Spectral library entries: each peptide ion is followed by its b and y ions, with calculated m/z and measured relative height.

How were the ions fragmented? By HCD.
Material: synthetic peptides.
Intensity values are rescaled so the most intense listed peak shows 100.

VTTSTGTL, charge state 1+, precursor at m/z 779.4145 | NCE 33
132.102  13 "y1"
201.123  100 "b2"
233.150  54 "y2"
290.171  33 "y3"
302.171  31 "b3"
389.203  22 "b4"
391.219  50 "y4"
478.251  41 "y5"
490.251  15 "b5"
547.272  19 "b6"
579.298  31 "y6"
648.320  26 "b7"
680.346  13 "y7"

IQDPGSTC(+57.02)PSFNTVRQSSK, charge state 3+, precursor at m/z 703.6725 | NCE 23
147.113  1 "y1"
225.121  5 "y4++"
242.150  23 "b2"
357.177  22 "b3"
454.230  1 "b4"
511.251  1 "b5"
598.283  1 "b6"
605.337  1 "y5"
625.828  2 "y11++"
699.331  1 "b7"
705.843  2 "y12++"
756.367  2 "y13++"
799.883  2 "y14++"
828.394  6 "y15++"
876.920  100 "y16++"
934.434  85 "y17++"
998.463  3 "y18++"
1250.649  1 "y11"

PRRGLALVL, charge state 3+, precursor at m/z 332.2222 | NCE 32
132.102  51 "y1"
205.635  2 "b3++"
231.170  2 "y2"
234.146  6 "b4++"
254.161  2 "b2"
290.688  14 "b5++"
326.206  100 "b6++"
382.748  54 "b7++"
410.262  1 "b3"
432.282  5 "b8++"
467.284  1 "b4"
580.368  6 "b5"
651.405  25 "b6"
764.489  13 "b7"